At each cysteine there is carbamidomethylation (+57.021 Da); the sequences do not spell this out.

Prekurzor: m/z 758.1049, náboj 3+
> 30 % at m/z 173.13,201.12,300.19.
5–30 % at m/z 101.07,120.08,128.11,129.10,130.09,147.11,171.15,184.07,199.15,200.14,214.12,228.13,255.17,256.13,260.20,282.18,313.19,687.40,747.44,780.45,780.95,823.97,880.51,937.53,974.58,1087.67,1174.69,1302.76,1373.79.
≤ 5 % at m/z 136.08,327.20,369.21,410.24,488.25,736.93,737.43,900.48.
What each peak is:
- 147.11: y1
- 260.20: y2
- 747.44: y7
- 974.58: y9
- 1087.67: y10
- 1174.69: y11
- 1302.76: y12
- 1373.79: y13
- 687.40: y13^2
- 736.93: y14^2
- 780.45: y15^2
- 823.97: y16^2
- 880.51: y17^2
- 937.53: y18^2
- 201.12: b2
- 300.19: b3
- 129.10: y1-H2O
- 130.09: y1-NH3
- 282.18: b3-H2O
- 173.13: a2
- 171.15: VV-CO internal
- 199.15: VV internal
- 200.14: NL-CO internal
- 214.12: VN internal
- 228.13: NL internal
- 313.19: VVN internal
- 327.20: VNL internal
- 488.25: PGGYL internal
- 101.07: Q immonium
- 136.08: Y immonium
- 737.43: y14^2 isotope
Sequence: TVVVNLSSVAQSLARPGGYLIK (confidence 0.99)
PTMs: none
Formula: C102H174N28O30
Calculated monoisotopic mass: 2271.2951 Da
Error: -1.0 ppm
Bond coverage: 15 of 21
Neutral mass: 2271.293 Da

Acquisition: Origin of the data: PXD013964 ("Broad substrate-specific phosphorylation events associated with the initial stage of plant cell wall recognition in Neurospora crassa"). Sample from Neurospora crassa. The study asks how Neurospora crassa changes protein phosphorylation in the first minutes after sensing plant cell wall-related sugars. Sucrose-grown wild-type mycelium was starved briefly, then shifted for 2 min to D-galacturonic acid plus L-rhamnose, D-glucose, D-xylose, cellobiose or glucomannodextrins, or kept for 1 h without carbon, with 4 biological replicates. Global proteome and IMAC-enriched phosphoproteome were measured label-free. Sample conditions: strain: FGSC 2489; genotype: wild type; medium: Vogel's salts, pre-grown on 2% sucrose; treatment: D-xylose; dose: 2 mM; time: 2 minute. Proteolytic enzyme: trypsin. Spectrometer: Q Exactive.